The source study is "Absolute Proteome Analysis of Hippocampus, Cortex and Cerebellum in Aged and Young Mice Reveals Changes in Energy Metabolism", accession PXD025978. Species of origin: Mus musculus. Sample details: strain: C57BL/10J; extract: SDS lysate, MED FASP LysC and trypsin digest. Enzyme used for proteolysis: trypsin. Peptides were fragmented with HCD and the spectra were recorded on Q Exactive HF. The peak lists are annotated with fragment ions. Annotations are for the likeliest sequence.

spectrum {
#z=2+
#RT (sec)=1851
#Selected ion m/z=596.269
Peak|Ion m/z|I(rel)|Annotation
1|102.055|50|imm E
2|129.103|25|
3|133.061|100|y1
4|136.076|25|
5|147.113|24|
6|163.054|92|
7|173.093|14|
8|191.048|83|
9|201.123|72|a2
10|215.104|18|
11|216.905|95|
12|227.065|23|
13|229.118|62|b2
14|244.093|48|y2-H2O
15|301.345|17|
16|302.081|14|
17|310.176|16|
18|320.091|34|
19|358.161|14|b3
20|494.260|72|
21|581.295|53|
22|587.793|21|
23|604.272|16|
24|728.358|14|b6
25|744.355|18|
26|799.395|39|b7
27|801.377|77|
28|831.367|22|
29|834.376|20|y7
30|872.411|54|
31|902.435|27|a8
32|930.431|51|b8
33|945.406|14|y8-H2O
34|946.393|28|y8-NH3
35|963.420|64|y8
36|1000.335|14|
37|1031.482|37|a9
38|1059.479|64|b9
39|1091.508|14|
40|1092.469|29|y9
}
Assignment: VEEVRDAMEN
Estimated confidence: 99%
Modified residues: none | Molecular formula: C47H78N14O20S | Share of listed intensity explained: 47% | Cleavages seen: 7 of 9 | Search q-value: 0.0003 | Species: Mus musculus | Measured neutral mass: 1190.523 Da | Cleavage: one end was not made by the enzyme | Order not shown by the fragments: V4-D6